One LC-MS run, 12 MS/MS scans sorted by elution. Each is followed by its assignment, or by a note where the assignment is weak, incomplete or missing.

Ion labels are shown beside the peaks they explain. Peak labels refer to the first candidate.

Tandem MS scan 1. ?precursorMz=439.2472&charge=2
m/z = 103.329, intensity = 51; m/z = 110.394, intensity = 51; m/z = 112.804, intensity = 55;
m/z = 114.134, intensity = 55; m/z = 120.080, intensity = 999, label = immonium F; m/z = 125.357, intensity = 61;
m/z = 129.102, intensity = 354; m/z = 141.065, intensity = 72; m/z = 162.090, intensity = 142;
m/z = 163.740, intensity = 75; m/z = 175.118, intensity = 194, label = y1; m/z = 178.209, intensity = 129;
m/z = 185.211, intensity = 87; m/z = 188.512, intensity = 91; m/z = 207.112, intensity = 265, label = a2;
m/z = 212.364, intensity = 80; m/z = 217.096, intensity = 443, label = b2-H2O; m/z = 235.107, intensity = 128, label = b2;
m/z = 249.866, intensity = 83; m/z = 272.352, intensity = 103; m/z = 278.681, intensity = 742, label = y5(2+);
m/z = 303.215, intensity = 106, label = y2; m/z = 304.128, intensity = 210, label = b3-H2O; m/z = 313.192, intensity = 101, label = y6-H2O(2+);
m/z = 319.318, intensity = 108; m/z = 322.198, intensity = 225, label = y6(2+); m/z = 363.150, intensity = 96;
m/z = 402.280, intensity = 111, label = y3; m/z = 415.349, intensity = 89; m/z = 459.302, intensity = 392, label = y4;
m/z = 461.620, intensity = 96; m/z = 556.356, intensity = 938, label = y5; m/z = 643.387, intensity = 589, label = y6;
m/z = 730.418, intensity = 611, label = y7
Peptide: FSSPGVKR 99%

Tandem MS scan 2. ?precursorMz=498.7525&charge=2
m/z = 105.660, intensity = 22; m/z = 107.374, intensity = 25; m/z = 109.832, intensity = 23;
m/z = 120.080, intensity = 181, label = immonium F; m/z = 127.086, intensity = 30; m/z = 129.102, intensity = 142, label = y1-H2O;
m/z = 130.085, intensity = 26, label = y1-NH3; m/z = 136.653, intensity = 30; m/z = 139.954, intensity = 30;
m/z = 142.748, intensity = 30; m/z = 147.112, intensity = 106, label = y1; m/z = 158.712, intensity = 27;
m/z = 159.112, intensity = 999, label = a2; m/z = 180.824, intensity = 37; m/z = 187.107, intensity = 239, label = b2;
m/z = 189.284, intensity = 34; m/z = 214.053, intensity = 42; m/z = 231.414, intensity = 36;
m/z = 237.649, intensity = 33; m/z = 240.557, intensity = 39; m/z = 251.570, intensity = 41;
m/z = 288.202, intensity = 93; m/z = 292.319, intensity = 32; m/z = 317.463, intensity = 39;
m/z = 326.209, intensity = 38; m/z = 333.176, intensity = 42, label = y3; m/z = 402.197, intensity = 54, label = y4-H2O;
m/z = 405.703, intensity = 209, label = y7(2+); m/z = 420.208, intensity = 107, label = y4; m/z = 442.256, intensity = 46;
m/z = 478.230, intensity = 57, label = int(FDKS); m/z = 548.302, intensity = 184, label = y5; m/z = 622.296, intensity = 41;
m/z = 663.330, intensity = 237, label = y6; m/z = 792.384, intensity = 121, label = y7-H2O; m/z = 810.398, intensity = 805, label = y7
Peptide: SVFDKSGEK 99%

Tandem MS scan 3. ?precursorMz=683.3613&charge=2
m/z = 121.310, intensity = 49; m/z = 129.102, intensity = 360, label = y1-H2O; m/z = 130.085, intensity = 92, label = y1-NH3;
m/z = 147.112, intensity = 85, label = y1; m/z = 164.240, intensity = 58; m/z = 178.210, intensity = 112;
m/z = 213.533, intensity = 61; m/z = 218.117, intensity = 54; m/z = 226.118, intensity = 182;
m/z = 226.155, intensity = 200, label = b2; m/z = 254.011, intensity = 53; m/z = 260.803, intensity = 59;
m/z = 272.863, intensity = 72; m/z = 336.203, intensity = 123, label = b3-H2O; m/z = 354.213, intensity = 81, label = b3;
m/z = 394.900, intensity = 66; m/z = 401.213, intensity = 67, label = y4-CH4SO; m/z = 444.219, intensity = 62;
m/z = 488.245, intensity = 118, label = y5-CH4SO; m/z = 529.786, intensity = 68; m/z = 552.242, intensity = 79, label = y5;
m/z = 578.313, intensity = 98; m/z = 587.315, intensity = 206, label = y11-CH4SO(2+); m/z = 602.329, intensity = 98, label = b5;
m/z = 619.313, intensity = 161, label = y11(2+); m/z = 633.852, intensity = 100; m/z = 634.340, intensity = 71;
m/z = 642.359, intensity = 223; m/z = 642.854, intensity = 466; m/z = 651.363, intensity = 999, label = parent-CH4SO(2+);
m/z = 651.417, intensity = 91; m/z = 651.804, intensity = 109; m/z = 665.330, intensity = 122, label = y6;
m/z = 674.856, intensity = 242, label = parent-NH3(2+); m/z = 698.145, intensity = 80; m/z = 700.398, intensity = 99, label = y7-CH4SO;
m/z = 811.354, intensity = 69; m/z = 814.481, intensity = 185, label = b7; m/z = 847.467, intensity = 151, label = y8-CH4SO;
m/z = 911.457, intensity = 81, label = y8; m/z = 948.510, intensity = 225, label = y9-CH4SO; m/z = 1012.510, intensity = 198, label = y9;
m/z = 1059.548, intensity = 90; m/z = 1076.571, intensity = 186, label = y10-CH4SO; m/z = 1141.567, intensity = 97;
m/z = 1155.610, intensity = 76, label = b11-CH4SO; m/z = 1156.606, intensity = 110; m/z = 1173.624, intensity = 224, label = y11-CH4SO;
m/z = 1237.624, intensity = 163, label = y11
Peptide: KPQTFVLSNGM(ox)K 99%

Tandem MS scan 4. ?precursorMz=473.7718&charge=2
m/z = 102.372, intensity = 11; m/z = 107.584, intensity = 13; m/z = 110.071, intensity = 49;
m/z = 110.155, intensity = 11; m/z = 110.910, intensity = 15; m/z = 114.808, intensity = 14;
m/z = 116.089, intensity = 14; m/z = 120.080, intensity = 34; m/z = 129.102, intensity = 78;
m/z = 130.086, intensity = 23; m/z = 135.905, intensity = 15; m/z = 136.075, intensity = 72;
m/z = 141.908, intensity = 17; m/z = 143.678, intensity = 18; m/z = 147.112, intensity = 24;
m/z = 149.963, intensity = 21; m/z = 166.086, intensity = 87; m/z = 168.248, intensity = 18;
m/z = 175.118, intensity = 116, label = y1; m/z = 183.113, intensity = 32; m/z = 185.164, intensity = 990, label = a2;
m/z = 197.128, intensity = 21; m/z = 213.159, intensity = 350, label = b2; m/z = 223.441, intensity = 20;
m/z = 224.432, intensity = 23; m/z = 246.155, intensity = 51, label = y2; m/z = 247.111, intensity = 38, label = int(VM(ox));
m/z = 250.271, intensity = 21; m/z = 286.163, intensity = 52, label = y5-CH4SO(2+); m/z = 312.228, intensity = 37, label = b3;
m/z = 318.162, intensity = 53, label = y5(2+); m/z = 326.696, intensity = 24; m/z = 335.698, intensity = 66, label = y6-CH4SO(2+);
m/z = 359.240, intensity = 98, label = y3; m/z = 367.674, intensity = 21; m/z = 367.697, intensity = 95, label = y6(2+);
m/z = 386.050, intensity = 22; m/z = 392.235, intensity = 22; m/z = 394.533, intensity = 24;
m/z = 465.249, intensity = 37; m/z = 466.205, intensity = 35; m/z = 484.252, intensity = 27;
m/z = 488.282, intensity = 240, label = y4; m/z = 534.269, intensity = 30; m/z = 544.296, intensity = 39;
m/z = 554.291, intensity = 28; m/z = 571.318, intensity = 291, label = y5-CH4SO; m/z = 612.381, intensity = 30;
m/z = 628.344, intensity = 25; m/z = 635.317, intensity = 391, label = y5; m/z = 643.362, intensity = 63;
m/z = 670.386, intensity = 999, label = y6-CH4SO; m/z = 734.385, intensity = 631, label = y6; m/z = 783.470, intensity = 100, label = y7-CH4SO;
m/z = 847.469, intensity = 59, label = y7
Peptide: VIVM(ox)ELAR 99%

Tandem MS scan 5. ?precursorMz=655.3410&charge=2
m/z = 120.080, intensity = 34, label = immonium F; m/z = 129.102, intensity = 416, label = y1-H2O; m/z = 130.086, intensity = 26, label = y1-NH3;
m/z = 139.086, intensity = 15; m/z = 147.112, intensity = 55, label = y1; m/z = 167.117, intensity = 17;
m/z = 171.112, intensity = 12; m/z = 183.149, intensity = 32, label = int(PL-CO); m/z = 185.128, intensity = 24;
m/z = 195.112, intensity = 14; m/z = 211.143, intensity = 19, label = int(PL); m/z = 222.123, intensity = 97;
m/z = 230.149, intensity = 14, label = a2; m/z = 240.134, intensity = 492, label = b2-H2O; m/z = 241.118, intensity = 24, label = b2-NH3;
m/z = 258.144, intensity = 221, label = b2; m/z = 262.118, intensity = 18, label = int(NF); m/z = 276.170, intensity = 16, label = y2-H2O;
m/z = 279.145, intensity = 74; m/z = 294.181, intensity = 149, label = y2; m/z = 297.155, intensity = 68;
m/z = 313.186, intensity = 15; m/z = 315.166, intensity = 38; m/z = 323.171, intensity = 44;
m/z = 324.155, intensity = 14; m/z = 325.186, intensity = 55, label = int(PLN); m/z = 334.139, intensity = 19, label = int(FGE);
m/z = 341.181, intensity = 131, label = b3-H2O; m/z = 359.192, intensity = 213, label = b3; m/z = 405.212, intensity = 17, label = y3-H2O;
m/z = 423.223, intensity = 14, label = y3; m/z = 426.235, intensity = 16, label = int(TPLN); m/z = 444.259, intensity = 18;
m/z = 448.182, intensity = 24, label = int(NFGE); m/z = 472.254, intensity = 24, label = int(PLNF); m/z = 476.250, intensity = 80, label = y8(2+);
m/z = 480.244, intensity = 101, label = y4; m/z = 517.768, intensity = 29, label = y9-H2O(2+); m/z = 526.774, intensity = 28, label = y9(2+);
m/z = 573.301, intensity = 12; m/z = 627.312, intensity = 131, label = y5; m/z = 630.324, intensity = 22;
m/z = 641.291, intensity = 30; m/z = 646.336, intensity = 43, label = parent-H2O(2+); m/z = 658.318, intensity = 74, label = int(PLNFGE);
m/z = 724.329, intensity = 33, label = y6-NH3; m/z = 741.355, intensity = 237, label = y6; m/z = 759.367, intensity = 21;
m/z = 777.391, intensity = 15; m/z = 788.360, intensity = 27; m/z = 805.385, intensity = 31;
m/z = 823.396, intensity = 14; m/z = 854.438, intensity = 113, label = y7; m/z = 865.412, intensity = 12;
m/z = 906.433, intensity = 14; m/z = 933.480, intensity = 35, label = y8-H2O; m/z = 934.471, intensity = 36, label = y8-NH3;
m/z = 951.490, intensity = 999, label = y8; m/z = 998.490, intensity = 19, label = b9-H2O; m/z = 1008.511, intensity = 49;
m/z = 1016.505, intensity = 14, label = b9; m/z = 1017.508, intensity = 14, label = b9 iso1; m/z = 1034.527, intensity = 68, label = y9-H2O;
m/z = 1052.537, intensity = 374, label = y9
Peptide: EKTPLNFGEFK 99%

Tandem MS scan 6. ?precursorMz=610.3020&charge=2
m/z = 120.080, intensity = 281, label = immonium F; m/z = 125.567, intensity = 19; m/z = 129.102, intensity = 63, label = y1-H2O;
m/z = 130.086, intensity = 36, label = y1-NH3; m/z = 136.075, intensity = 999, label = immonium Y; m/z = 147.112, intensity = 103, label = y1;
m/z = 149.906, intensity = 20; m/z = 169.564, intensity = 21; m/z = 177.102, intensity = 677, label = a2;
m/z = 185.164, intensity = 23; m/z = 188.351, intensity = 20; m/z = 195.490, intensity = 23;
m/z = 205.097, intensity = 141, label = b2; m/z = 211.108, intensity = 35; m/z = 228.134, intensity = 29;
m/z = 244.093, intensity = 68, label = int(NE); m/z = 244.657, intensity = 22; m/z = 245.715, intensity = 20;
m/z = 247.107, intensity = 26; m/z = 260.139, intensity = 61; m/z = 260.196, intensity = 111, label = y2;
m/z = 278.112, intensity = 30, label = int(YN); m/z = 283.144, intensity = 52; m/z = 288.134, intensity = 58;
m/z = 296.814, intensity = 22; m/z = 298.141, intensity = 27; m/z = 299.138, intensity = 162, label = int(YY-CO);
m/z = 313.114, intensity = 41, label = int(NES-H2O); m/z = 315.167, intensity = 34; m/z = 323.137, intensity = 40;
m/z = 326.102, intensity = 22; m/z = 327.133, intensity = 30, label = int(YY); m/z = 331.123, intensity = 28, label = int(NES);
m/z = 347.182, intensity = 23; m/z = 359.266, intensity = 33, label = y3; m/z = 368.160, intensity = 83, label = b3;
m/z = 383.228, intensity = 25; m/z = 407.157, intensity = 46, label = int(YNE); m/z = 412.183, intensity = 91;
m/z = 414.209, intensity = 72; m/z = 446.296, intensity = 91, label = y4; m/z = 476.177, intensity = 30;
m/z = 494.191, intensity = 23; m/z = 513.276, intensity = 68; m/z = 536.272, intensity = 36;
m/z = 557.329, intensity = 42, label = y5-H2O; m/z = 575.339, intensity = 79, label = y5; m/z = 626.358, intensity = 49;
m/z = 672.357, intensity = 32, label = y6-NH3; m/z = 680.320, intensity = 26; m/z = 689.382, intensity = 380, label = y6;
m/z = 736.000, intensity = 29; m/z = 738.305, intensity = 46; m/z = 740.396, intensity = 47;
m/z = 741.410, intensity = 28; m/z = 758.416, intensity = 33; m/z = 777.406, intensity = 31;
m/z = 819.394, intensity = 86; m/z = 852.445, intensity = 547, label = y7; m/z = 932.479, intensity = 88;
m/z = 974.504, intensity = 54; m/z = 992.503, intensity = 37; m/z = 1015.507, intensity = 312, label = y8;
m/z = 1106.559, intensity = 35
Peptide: GFYYNESVLK 99%

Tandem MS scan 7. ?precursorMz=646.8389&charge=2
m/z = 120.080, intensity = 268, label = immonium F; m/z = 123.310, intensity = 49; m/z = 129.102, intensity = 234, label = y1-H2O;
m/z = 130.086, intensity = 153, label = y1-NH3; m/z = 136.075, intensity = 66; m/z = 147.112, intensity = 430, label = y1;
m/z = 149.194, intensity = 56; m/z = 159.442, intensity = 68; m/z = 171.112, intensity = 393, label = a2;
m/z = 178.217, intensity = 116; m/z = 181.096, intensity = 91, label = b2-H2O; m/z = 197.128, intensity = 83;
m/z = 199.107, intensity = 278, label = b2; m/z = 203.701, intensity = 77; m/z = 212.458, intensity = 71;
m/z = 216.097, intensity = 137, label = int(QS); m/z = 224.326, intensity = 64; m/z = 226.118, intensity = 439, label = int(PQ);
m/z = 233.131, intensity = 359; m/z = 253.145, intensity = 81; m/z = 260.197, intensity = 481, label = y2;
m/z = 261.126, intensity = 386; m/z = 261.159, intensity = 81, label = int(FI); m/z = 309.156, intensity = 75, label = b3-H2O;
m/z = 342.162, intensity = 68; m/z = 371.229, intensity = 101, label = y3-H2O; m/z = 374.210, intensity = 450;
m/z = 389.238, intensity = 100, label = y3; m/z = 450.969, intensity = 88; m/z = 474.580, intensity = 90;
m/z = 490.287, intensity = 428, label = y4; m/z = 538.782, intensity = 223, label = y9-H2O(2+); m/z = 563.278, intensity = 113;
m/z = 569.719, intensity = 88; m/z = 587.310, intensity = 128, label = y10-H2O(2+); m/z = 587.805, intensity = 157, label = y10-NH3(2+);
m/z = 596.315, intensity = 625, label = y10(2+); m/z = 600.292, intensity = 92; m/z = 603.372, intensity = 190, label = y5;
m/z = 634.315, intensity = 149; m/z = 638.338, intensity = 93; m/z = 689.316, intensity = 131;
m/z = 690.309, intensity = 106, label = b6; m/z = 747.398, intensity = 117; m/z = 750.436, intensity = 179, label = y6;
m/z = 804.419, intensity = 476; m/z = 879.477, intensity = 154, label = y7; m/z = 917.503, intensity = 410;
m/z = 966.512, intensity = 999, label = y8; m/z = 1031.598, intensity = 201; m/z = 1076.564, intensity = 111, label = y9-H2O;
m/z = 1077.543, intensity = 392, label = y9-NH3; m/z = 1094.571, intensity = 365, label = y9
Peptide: TPQSEFITEIK 99%
Looks chimeric with: M(ox)LIIGIAGGTGSGK (2+, m/z 645.86): 261.126 b2, 374.210 b3, 563.278 y7, 634.315 y8, 747.398 y9, 804.419 y10, 917.503 y11

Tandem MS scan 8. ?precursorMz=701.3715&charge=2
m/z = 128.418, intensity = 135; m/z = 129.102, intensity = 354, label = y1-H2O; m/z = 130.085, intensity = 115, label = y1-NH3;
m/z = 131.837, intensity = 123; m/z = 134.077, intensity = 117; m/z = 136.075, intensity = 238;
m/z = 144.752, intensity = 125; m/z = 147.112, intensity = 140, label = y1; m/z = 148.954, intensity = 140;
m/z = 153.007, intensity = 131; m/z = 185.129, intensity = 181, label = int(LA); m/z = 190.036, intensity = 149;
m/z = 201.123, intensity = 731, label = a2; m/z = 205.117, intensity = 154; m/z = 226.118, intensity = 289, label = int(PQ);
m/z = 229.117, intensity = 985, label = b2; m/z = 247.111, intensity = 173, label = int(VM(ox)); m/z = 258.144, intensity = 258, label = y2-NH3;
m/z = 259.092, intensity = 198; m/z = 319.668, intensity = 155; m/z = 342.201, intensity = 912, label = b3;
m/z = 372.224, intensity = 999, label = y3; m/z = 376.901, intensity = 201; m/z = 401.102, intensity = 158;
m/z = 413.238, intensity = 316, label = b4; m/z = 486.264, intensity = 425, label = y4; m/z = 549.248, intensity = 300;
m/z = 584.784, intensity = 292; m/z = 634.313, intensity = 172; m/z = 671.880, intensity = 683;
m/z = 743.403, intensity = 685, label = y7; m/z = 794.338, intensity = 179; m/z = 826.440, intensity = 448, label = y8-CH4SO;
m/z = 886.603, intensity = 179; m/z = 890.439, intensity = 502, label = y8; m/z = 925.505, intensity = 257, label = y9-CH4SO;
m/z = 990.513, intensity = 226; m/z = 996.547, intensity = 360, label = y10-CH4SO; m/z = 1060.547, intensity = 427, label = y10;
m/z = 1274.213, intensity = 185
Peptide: DLLAVM(ox)SAVNPQK 99%

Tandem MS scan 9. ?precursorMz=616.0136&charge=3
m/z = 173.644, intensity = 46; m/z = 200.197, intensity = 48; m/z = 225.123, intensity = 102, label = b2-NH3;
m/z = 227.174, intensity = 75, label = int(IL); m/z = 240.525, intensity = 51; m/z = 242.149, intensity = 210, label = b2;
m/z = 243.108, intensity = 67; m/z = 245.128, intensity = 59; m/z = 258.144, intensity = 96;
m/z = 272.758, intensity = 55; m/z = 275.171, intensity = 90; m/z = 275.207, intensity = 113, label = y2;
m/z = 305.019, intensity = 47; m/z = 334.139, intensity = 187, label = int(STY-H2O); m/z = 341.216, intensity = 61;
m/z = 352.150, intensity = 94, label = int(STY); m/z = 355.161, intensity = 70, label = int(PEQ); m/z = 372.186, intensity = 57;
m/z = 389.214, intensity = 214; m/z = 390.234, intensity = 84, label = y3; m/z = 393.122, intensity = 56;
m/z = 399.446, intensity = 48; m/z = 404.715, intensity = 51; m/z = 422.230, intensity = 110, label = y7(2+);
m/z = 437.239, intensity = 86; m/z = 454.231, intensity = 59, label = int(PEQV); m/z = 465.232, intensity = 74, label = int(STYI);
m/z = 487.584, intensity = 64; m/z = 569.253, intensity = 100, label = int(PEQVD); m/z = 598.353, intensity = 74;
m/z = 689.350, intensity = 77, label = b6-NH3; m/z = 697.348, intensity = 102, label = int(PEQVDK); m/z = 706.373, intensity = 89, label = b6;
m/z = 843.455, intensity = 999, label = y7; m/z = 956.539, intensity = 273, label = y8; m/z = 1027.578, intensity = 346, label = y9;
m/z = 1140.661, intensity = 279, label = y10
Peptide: LQSTYILALPEQVDKK 90%

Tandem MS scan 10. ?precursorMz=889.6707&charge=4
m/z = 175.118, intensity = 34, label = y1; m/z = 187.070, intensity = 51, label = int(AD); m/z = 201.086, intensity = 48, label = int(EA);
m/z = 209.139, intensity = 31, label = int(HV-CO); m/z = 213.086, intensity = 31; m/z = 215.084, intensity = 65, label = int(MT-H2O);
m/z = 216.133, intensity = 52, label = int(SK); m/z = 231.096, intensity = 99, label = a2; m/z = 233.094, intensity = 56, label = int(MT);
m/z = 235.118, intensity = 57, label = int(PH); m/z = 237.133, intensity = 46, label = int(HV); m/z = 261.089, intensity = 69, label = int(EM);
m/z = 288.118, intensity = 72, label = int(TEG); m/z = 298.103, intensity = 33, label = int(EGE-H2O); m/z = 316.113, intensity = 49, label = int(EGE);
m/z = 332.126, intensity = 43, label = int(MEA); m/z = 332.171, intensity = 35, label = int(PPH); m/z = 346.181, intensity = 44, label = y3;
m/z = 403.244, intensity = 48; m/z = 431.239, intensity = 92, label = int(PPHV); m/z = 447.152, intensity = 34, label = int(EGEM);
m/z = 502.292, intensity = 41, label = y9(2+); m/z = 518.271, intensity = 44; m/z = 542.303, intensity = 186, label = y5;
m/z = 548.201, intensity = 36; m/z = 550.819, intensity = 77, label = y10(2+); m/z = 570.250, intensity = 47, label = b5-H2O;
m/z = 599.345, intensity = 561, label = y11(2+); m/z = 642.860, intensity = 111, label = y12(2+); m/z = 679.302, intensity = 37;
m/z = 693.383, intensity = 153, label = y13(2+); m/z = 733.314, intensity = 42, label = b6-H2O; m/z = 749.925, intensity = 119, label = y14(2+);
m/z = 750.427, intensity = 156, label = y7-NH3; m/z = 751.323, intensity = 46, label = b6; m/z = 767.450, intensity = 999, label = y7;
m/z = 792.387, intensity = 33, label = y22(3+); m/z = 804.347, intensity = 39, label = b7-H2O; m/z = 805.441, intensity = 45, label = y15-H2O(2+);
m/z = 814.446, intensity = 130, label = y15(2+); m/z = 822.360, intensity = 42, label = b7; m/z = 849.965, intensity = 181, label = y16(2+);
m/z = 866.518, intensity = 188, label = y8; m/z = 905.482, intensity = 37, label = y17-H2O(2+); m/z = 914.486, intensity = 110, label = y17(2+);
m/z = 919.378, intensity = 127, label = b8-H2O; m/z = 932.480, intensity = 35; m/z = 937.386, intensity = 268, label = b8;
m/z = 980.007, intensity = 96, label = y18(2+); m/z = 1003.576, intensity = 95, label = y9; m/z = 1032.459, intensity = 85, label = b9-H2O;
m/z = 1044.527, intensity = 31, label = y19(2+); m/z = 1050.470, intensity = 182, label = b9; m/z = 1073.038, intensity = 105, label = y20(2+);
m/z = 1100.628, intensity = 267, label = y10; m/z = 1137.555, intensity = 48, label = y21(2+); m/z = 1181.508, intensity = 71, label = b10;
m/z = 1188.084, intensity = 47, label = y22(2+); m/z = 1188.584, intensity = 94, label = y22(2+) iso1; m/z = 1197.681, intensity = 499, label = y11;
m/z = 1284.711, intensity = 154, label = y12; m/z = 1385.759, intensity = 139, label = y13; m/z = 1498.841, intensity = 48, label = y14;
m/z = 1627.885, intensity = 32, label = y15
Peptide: EESKNYADIMTEGEMEAELTSPPHVPKPVGNR 99%

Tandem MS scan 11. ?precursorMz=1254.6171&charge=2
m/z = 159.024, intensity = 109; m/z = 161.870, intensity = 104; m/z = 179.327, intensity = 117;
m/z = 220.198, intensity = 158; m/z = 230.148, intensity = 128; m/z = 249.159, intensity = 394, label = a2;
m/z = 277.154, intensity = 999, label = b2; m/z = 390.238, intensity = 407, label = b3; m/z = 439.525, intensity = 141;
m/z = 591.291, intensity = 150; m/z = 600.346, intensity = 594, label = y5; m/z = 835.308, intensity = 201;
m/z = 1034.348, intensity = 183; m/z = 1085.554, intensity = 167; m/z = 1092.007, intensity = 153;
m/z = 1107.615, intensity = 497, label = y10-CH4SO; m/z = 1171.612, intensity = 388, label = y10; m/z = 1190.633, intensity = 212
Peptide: LYLIPTTM(ox)GESDPM(ox)DVLPQTVR 60%

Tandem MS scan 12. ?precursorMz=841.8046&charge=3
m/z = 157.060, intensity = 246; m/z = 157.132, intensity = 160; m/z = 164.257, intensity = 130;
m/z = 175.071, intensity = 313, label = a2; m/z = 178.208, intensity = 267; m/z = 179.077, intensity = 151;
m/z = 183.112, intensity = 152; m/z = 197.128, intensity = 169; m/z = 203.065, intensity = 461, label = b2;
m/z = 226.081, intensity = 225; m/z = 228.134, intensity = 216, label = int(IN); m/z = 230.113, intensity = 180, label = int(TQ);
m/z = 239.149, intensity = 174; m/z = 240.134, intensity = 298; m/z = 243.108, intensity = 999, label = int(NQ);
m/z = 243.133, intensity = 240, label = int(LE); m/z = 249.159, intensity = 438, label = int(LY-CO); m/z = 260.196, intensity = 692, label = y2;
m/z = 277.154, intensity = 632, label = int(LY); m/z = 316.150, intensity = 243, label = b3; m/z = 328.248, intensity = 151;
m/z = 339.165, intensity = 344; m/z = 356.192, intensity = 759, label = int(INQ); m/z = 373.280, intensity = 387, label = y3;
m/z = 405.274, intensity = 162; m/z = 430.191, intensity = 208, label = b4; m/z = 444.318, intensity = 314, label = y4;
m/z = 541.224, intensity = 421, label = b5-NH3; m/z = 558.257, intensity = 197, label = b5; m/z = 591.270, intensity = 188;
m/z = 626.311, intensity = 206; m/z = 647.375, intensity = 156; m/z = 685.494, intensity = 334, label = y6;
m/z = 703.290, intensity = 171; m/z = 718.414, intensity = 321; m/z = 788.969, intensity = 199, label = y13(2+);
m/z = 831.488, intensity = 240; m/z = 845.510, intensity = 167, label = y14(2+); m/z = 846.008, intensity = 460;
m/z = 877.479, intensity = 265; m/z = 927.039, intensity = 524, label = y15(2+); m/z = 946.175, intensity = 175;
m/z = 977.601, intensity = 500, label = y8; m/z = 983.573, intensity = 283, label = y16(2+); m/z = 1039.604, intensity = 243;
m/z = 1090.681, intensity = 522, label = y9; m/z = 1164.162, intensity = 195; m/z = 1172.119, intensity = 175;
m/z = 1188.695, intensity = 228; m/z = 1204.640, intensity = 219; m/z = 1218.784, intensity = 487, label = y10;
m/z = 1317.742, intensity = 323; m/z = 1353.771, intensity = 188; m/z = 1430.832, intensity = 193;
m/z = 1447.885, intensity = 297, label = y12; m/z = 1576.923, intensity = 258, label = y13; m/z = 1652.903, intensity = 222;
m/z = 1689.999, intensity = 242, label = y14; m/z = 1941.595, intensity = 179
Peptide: SDINQLYLETQKLYEKLAILK 99%

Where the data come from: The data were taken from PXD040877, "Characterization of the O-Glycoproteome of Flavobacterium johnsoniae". The biological source of the sample is Flavobacterium johnsoniae UW101. Conditions of this sample: strain: UW101; extract: SDS-PAGE gel bands, trypsin digest. Peptides were generated by digestion with trypsin. Spectra were acquired on Orbitrap Fusion Lumos.